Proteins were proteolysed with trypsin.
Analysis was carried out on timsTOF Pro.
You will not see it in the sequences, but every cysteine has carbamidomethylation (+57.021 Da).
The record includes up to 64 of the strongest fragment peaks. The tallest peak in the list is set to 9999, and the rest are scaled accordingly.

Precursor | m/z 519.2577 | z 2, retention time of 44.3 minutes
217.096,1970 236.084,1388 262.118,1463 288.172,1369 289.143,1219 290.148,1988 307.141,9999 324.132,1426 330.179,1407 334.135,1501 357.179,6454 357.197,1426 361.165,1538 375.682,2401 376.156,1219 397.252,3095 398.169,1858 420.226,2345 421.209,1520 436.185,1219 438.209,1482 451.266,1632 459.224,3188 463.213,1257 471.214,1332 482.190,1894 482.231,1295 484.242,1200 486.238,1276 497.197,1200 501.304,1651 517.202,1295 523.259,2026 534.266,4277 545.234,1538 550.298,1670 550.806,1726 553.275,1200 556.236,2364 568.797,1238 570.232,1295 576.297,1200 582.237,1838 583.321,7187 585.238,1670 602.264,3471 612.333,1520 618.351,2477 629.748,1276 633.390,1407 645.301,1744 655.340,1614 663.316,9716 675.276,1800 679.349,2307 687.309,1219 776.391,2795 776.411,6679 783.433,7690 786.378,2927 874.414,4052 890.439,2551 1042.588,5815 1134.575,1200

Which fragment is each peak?
307.141 is y2 +CK, 420.226 is y3 +I, 534.266 is y4 +N, 663.316 is y5 +E, 776.391 is y6 +L, 890.439 is y7 +N, 262.118 is b2 +FN, 645.301 is y5-H2O, 357.197 is b3-H2O, 486.238 is b4-H2O, 517.202 is internal ENIC

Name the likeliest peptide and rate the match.
FNLENICK
Chance of being right: 0.99

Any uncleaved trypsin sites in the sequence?
None were missed.